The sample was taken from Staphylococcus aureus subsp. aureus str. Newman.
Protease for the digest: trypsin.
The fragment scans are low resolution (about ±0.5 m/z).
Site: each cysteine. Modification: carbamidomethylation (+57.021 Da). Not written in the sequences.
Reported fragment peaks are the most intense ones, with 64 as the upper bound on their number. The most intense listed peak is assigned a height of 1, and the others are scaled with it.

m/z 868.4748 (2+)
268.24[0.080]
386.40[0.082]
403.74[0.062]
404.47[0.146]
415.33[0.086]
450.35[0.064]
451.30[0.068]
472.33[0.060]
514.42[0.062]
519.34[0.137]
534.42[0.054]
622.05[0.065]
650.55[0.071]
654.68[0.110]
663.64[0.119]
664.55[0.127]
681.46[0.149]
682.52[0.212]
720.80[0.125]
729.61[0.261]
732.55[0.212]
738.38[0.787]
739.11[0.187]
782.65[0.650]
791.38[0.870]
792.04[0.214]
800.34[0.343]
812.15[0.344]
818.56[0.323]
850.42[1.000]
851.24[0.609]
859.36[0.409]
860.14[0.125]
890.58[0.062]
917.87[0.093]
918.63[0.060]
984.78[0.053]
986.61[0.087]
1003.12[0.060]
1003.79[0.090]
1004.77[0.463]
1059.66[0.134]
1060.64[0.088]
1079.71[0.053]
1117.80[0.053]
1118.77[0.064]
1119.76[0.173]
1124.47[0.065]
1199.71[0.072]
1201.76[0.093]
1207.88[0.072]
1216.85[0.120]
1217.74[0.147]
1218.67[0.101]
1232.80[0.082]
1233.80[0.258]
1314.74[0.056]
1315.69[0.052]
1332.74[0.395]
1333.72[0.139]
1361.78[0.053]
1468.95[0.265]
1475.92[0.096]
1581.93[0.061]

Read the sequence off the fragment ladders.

Neutral mass 1734.935 Da (precursor m/z 868.4748, 2+).

y-ion ladder, read starting at the C-terminus, from H2O plus a proton (19.018):
y 268.24: +249.22 = a gap that this step does not resolve
y 404.47: +136.23 = a gap that this step does not resolve
y 519.34: +114.87 = D
y 682.52: +163.18 = Y
y 818.56: +136.04 = a gap that this step does not resolve
y 917.87: +99.31 = V
y 1004.77: +86.90 = S
y 1119.76: +114.99 = D
y 1233.80: +114.04 = N
y 1361.78: +127.98 = K/Q
y 1475.92: +114.14 = N
What remains between the final y ion and the whole peptide (MH+)? 260.02 = tentatively E + M, or F + L/I, or L/I + M(+15.99), or P + Y, order unknown

The b series is read from the N-terminus and starts from a proton (1.007):
b 732.55: +731.54 = a gap that this step does not resolve
b 1217.74: +485.19 = a gap that this step does not resolve
b 1332.74: +115.00 = D
b 1468.95: +136.21 = a gap that this step does not resolve
b 1581.93: +112.98 = L/I
What remains between the final b ion and the whole peptide (MH+, less water)? 136.00 = a gap that this step does not resolve

Combined: [260.02]N(K/Q)NDSV[136.04]YD[136.21]L[136.00]. These steps give only the mass of each gap. Leu and Ile weigh the same, so both are written L.

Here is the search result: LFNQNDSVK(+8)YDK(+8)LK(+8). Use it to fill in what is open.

260.02: LF, 260.152 by calculation
136.04: K(+8), 136.109 by calculation
136.21: K(+8), 136.109 by calculation
136.00: K(+8), 136.109 by calculation
The whole peptide comes to 1734.937 Da, against 1734.935 measured.

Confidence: 99%
Peaks accounted for: y2 = 268.24, y3 = 404.47, y4 = 519.34, y5 = 682.52, y6 = 818.56, y7 = 917.87, y8 = 1004.77, y9 = 1119.76, y10 = 1233.80, y11 = 1361.78, y11^2+ = 681.46, y12 = 1475.92, y12^2+ = 738.38, y13^2+ = 812.15, b6 = 732.55, b10 = 1217.74, b11 = 1332.74, b12 = 1468.95, b13 = 1581.93, y3-H2O = 386.40, y5-H2O = 664.55, y7-H2O^2+ = 450.35, y10-NH3 = 1216.85, y12-H2O^2+ = 729.61, b10-H2O = 1199.71, b11-H2O = 1314.74, a8 = 890.58, b13^2+ or a7 = 791.38, p-H2O^2+ = 859.36, b10 isotope = 1218.67, b11 isotope = 1333.72